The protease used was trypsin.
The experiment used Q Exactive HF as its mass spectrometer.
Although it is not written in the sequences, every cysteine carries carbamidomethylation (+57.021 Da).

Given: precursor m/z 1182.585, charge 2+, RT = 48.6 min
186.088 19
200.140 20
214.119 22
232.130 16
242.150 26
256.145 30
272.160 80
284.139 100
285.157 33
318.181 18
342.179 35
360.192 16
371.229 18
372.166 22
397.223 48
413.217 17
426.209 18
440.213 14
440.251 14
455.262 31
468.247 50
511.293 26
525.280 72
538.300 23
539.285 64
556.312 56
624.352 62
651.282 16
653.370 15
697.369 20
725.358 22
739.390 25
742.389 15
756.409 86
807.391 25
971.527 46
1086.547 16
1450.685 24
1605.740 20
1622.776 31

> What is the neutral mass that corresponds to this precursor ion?
Applying (m/z − 1.00728) × 2 yields 2363.155 Da.

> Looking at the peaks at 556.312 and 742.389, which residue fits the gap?
Spacing 186.077 -> tryptophan (W), residue mass 186.079.

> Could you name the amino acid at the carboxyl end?
It is asparagine (N).

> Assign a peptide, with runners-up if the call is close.
TGIVNAWTASNYDSKPWIQVN
Probability: 0.99
Also possible: n/a

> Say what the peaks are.
| m/z | ion |
|---|---|
| 186.088 | int(NA) |
| 214.119 | y2-H2O |
| 232.130 | y2 |
| 242.150 | int(IQ) |
| 256.145 | int(PW-CO) |
| 272.160 | b3 |
| 284.139 | int(PW) |
| 285.157 | int(VNA) |
| 342.179 | y3-H2O |
| 360.192 | y3 |
| 371.229 | b4 |
| 372.166 | int(NAW) |
| 397.223 | int(PWI) |
| 455.262 | y4-H2O |
| 468.247 | b5-NH3 |
| 525.280 | int(PWIQ) |
| 538.300 | b6-H2O |
| 539.285 | b6-NH3 |
| 556.312 | b6 |
| 624.352 | int(PWIQV) |
| 725.358 | b7-NH3 |
| 739.390 | y6-NH3 |
| 742.389 | b7 |
| 756.409 | y6 |
| 971.527 | y8 |
| 1086.547 | y9 |
| 1450.685 | y12 |
| 1605.740 | y14-NH3 |
| 1622.776 | y14 |

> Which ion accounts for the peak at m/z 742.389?
m/z 742.389 is due to b7, that is, the first 7 residues (TGIVNAW), charge 1+.

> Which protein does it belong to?
Lactadherin (Mfge8, P21956), residues 189 to 209; number of other genes with the same peptide: 1.

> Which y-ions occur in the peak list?
y2, y3, y6, y8, y9, y12 and y14.